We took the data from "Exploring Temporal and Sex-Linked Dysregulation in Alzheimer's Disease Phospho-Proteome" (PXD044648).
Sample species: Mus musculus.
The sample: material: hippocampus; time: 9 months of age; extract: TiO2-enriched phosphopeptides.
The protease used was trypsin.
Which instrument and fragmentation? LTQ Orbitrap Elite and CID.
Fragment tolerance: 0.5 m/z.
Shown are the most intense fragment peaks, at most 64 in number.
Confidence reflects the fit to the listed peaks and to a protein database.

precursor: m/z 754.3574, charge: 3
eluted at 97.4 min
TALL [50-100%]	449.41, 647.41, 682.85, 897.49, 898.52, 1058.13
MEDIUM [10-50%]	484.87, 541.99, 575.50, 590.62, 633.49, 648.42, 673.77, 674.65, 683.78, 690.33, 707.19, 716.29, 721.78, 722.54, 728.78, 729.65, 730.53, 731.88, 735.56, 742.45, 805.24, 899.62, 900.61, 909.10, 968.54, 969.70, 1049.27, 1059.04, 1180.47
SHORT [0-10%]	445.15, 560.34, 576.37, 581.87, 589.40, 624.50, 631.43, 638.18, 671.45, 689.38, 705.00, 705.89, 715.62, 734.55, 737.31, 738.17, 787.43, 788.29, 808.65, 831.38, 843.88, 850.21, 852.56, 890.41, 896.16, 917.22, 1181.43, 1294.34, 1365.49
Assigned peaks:
m/z 445.15: y4
m/z 449.41: y8 2+
m/z 484.87: y9 2+
m/z 581.87: b10-H2O 2+
m/z 590.62: b10 2+
m/z 647.41: b11 2+
m/z 671.45: y6
m/z 673.77: b12-H2O 2+
m/z 682.85: b12 2+
m/z 707.19: b7-H3PO4
m/z 721.78: prec-H3PO4 3+
m/z 722.54: b13-H2O 2+
m/z 728.78: y13 2+
m/z 805.24: b7
m/z 852.56: b15 2+
m/z 897.49: y8
m/z 898.52: y8 isotope
m/z 909.10: b16 2+
m/z 968.54: y9
m/z 969.70: y9 isotope
m/z 1058.13: b19 2+
m/z 1180.47: b10
m/z 1181.43: b10 isotope
Proposed peptide: ASTFC[Carbamidomethyl]GT[Phospho]PDYIAPEILQGLK (confidence 55%) / AS[Phospho]TFC[Carbamidomethyl]GTPDYIAPEILQGLK (confidence 20%) / AST[Phospho]FC[Carbamidomethyl]GTPDYIAPEILQGLK (confidence 10%)
Protein match: Protein kinase C delta type (Prkcd, P28867); Position in protein: 503-522